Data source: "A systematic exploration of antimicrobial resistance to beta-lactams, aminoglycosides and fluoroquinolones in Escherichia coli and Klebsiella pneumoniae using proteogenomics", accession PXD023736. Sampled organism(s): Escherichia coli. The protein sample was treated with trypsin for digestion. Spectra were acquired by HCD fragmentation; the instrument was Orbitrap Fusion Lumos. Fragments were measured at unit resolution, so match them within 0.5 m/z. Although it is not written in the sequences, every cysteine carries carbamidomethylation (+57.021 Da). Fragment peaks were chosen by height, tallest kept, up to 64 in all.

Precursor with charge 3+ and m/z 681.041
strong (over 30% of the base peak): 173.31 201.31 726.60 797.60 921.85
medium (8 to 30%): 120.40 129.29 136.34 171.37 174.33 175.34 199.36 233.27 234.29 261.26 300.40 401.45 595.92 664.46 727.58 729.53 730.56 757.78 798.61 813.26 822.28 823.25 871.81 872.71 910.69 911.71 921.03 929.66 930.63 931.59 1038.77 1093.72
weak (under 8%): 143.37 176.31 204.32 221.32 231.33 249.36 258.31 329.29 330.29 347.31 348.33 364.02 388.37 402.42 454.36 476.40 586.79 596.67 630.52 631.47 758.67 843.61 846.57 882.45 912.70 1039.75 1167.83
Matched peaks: y1 +R 175.34; y3 +LI 401.45; y6 +PLD 726.60; y6^2+ 364.02; y7 +A 797.60; y8 +L 910.69; y9 +K 1038.77; y10 +E 1167.83; y13^2+ +GCE 757.78; y14^2+ +E 822.28; y15^2+ +V 871.81; y16^2+ +V 921.03; b2 +TV 201.31; b3 +V 300.40; y14-H2O^2+ 813.26; a2 173.31; a8 846.57; y3 M+1 402.42; y6 M+1 727.58; y7 M+1 798.61; y8 M+1 911.71; y9 M+1 1039.75
Proposed peptides:
* TVVVEGCEEKLAPLDLIR | 99%
Mods: only the fixed ones; Elemental formula: C89H153N23O29S; Share of listed intensity explained: 54%; Cleavages seen: 11 of 17; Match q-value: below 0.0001; Protein's organism: Escherichia coli; Observed mass: 2040.101 Da